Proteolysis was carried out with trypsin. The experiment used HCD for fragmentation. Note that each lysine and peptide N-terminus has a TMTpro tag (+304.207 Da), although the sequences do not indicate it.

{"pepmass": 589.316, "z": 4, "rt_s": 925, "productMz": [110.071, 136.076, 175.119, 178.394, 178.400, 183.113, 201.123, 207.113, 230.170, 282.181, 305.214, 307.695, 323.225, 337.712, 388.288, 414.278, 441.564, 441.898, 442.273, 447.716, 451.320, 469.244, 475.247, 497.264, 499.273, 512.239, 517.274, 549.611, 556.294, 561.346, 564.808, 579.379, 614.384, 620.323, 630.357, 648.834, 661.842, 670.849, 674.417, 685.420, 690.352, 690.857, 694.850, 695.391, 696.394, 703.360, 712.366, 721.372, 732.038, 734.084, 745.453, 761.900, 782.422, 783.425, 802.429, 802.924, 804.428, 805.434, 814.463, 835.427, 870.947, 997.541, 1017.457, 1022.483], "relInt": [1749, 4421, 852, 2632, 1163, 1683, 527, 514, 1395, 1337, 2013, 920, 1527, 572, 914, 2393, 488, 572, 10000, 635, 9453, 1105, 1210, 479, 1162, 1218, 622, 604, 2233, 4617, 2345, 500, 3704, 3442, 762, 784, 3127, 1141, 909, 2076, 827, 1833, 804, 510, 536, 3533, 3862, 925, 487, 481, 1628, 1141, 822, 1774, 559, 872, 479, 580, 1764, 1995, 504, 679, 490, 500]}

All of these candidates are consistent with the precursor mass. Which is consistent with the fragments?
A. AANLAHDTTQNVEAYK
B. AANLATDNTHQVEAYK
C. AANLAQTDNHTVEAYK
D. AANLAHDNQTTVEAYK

AANLAHDNQTTVEAYK (D).

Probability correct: 0.90
Peak assignments: 110.071: imm. H, 136.076: imm. Y, 183.113: int. TV-H2O, 201.123: int. TV, 305.214: cleaved tag, 307.695: y2++, 451.320: y1, 499.273: b7++, 556.294: b8++, 614.384: y2, 620.323: b9++, 661.842: b10-H2O++, 670.849: b10++, 674.417: b4, 685.420: y3, 712.366: b11-H2O++, 721.372: b11++, 745.453: b5, 761.900: b12-H2O++, 814.463: y4, 835.427: b13++, 870.947: b14++, 997.541: b7